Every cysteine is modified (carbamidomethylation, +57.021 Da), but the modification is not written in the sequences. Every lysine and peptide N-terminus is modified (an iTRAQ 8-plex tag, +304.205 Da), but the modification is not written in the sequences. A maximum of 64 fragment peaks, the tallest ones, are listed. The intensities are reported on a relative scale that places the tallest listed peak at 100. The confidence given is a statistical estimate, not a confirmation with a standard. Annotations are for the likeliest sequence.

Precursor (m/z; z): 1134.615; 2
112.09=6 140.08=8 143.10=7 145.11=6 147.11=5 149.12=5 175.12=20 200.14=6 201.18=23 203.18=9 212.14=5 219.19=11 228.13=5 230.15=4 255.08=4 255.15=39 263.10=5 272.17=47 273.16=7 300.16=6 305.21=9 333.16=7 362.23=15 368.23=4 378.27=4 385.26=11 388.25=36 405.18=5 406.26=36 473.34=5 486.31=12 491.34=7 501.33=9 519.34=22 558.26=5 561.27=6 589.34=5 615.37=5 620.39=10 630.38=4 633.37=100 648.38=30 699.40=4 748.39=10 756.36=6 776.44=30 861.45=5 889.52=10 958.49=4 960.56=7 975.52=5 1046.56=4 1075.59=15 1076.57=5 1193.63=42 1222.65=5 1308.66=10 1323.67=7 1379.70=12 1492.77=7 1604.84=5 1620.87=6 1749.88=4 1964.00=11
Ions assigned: {"175.12": "y1", "272.17": "y2", "385.26": "y3", "486.31": "y4", "633.37": "y5", "748.39": "y6", "975.52": "y8", "1046.56": "y9", "1193.63": "y10", "1308.66": "y11", "1379.70": "y12", "1492.77": "y13", "1749.88": "y15", "406.26": "b1", "519.34": "b2", "648.38": "b3", "776.44": "b4", "889.52": "b5", "960.56": "b6", "1075.59": "b7", "1222.65": "b8", "255.15": "y2-17", "368.23": "y3-17", "615.37": "y5-18", "958.49": "y8-17", "501.33": "b2-18", "630.38": "b3-18", "378.27": "a1", "491.34": "a2", "620.39": "a3", "200.14": "internal NI-28", "228.13": "internal NI", "263.10": "internal DF", "300.16": "internal LAD", "333.16": "internal FAN", "112.09": "R-17 immonium"}
Proposed sequence: TLEQLADFANIDFTIPR (almost certain)
Mods: only the fixed ones
Elemental formula: C96[13C]7H162N25[15N]O31
Calculated mass: 2267.2105 Da
Explained intensity: 71%
Source protein: Uncharacterized protein (PHATRDRAFT_42730, B7FPC1)
Species: Phaeodactylum tricornutum
Measured neutral mass: 2267.215 Da
Residues the ladder does not order: N10-I11

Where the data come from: Sample organism: Phaeodactylum tricornutum. Experimental condition: material: cells. Proteins were cut into peptides with trypsin. Data acquired on LTQ Orbitrap Velos.